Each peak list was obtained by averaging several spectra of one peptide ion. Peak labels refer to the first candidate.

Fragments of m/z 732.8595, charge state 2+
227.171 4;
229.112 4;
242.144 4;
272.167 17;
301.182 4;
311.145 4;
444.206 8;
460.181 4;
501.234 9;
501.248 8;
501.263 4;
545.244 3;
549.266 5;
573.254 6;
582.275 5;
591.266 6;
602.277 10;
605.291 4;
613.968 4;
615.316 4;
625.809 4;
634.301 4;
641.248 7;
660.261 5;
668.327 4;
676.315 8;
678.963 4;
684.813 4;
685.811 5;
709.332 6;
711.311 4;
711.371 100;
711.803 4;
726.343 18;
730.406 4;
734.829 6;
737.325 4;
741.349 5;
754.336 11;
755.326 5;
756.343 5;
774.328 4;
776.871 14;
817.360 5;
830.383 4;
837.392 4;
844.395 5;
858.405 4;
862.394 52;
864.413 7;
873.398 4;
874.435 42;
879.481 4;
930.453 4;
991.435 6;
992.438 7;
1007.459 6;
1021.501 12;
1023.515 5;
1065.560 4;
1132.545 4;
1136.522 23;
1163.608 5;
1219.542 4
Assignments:
y2 272.167
y5 501.248
y7 711.371
y8 874.435
y10 1136.522
b5 444.206
b6 591.266
b7 754.336
b10 1021.501
b6-H2O 573.254
a7 726.343
int(ID) 229.112
int(AGI) 242.144
Peptide candidates:
#1 SAGIDFYPLGGDPR | 0.99
Molecular formula: C66H97N17O21
Calculated mass: 1463.7045 Da
Share of listed intensity explained: 46%
Backbone bonds with an ion: 7 of 13

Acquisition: The biological material was derived from Zea mays. Fragmentation by CID.